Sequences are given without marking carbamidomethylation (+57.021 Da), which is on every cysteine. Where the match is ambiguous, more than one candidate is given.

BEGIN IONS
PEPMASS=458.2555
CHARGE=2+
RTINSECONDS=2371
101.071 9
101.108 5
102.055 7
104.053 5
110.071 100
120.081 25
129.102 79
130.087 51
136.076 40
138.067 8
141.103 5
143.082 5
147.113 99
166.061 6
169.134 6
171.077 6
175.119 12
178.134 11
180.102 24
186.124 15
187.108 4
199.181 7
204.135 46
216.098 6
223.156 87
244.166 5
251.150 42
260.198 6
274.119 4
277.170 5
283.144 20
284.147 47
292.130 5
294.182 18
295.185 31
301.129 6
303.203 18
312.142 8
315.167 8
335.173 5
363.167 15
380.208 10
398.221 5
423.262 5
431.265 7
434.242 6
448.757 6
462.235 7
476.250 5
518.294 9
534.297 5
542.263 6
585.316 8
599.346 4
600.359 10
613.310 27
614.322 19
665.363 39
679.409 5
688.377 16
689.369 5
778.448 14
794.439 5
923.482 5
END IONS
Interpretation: HIFSGAVGK - confident, 99%
Modified residues: none
Explained intensity: 64%
Order taken from the database: G5-A6
Identified fragments: {"Imm-H": 110.07, "y1": 147.11, "a2": 223.16, "y1-H2O": 129.10, "y1-NH3": 130.09, "y2": 204.14, "b2": 251.15, "y7": 665.36, "b6": 613.31, "Imm-F": 120.08, "y3": 303.20, "internal FSGA": 363.17, "y2-H2O": 186.12, "y8": 778.45, "b3-H2O": 380.21, "y6": 518.29, "a6": 585.32, "internal SGAV": 315.17, "y5": 431.27, "internal SGA": 216.10, "Imm-K": 101.11, "internal FSG": 292.13, "b3": 398.22, "y2-NH3": 187.11, "internal FSG-H2O": 274.12}

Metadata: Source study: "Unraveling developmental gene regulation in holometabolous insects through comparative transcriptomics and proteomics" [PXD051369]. Sampled organism(s): Bombyx mori. Recorded for this sample: material: whole animal; time: egg, freshly laid (white); stage: egg. Peptides were produced with trypsin as the protease. The mass spectrometer used was Orbitrap Exploris 480, with HCD as the fragmentation method.